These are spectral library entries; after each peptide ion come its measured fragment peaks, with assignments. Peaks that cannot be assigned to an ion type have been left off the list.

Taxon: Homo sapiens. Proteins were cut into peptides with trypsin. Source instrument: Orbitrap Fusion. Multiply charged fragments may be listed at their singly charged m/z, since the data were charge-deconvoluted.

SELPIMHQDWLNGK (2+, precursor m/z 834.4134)
- 110.071 ... 86 "imm(H)"
- 129.102 ... 190 "y1-H2O"
- 130.086 ... 49 "y1-NH3"
- 147.112 ... 84 "y1"
- 159.091 ... 75 "imm(W)"
- 183.149 ... 282 "internal LP-CO"
- 186.124 ... 68 "y2-H2O"
- 189.087 ... 265 "a2"
- 204.134 ... 368 "y2"
- 211.144 ... 238 "internal LP"
- 217.082 ... 1000 "b2"
- 301.149 ... 143 "y3-NH3"
- 318.177 ... 339 "y3"
- 330.165 ... 125 "b3"
- 342.185 ... 59 "internal PIM"
- 427.219 ... 110 "b4"
- 431.260 ... 94 "y4"
- 479.241 ... 61 "internal PIMH"
- 540.305 ... 82 "b5"
- 564.767 ... 79 "y9++"
- 607.298 ... 68 "internal PIMHQ"
- 617.339 ... 144 "y5"
- 669.834 ... 325 "y11++"
- 722.326 ... 126 "internal PIMHQD"
- 726.372 ... 101 "y12++"
- 732.363 ... 95 "y6"
- 843.401 ... 71 "y7-NH3"
- 860.421 ... 109 "y7"
- 997.482 ... 288 "y8"
- 1051.481 ... 81 "b9"
- 1128.511 ... 155 "y9"
- 1321.642 ... 56 "y11-NH3"
- 1338.674 ... 227 "y11"
Estimated probability: 0.99

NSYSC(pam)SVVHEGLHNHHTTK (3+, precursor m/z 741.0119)
- 110.072 ... 216 "imm(H)"
- 136.076 ... 1000 "imm(Y)"
- 147.113 ... 112 "y1"
- 174.088 ... 654 "a2"
- 184.072 ... 82 "b2-H2O"
- 202.082 ... 683 "b2"
- 223.109 ... 251 "internal SY-CO"
- 248.161 ... 104 "y2"
- 251.102 ... 116 "internal SY"
- 347.135 ... 179 "b3-H2O"
- 349.206 ... 151 "y3"
- 365.148 ... 244 "b3"
- 486.267 ... 164 "y4"
- 655.819 ... 84 "y11++"
- 737.369 ... 90 "y6"
- 919.943 ... 112 "y16-H2O++"
- 1044.539 ... 75 "y9"
- 1310.639 ... 82 "y11"
- 1595.804 ... 171 "y14"
- 1769.838 ... 242 "y15"
- 1856.878 ... 763 "y16"
- 2019.943 ... 368 "y17"
Estimated probability: 0.85